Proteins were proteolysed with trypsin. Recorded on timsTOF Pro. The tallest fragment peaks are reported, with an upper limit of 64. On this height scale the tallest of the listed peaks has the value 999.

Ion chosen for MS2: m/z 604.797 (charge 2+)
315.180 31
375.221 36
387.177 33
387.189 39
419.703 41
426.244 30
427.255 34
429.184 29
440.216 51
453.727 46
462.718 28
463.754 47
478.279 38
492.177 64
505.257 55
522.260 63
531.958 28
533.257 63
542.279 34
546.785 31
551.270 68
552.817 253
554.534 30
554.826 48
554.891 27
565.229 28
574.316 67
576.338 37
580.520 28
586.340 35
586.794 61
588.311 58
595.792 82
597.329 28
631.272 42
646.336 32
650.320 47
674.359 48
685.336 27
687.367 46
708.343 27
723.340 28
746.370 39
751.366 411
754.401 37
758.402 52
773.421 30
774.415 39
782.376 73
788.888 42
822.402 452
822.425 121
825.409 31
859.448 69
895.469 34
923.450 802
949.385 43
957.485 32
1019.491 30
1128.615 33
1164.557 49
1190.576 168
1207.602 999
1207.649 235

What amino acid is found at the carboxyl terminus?
K = lysine.

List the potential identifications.
DGITATQM(+15.99)DIK [very strong, 99%]

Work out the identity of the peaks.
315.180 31 none
375.221 36 y3+
387.177 33 none
387.189 39 b4+
419.703 41 none
426.244 30 none
427.255 34 none
429.184 29 none
440.216 51 b5-H2O+
453.727 46 none
462.718 28 none
463.754 47 none
478.279 38 none
492.177 64 internal TQM(+15.99)D
505.257 55 none
522.260 63 y4+
531.958 28 none
533.257 63 none
542.279 34 none
546.785 31 none
551.270 68 none
552.817 253 none
554.534 30 none
554.826 48 none
554.891 27 none
565.229 28 none
574.316 67 none
576.338 37 none
580.520 28 none
586.340 35 none
586.794 61 none
588.311 58 none
595.792 82 precursor-H2O++
597.329 28 none
631.272 42 none
646.336 32 none
650.320 47 y5+
674.359 48 none
685.336 27 none
687.367 46 y6-CH4SO+
708.343 27 none
723.340 28 none
746.370 39 none
751.366 411 y6+
754.401 37 none
758.402 52 y7-CH4SO+
773.421 30 none
774.415 39 none
782.376 73 none
788.888 42 none
822.402 452 y7+
822.425 121 none
825.409 31 none
859.448 69 y8-CH4SO+
895.469 34 none
923.450 802 y8+
949.385 43 b9+
957.485 32 none
1019.491 30 none
1128.615 33 none
1164.557 49 none
1190.576 168 none
1207.602 999 none
1207.649 235 none

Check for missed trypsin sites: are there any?
Count: 0.

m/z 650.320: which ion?
The peak at m/z 650.320 comes from y5+, that is, the last 5 residues (QMDIK), charge 1+.

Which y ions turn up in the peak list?
y3, y4, y5, y6, y7 and y8.

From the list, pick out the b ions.
b4 and b9.